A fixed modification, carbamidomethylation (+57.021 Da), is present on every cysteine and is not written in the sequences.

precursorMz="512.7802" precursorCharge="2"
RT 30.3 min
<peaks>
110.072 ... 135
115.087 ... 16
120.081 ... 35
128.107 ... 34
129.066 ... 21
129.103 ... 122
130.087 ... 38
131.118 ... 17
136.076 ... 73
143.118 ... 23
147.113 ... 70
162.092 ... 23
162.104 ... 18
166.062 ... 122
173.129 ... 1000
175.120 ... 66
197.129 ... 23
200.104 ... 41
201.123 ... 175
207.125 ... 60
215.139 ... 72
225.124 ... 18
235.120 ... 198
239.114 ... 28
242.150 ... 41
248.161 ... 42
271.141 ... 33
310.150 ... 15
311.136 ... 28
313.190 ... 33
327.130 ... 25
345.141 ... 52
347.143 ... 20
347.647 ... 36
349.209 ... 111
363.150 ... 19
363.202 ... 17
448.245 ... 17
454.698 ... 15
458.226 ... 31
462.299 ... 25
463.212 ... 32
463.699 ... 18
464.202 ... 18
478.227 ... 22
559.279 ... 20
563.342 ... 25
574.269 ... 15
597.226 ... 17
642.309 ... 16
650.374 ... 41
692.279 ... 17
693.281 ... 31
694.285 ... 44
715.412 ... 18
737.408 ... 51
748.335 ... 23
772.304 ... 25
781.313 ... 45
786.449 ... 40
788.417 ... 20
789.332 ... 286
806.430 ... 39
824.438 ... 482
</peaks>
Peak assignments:
y1+	147.11
y2+	248.16
y3+	349.21
y4+	462.30
y5+	563.34
y6+	650.37
y7+	737.41
y8+	824.44
b2+	201.12
y1-H2O+	129.10
y1-NH3+	130.09
y8-H2O+	806.43
a2+	173.13
internal-TI-H2O	197.13
internal-TI	215.14
internal-SSST	363.15
Potential peptides:
- TVSSSTITTK | almost certain, 99%
Elemental formula: C42H77N11O18
Mass error: +1.0 ppm
Intensity explained: 54%
Cleavages seen: 8 of 9

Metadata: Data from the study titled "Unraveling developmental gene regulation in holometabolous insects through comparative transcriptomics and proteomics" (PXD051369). organism=Bombyx mori. Recorded for this sample: material: whole animal; time: pupa, day 3 post-pupation; stage: pupa. Cleaved with trypsin. Instrument used: Orbitrap Exploris 480. Fragmentation used: HCD.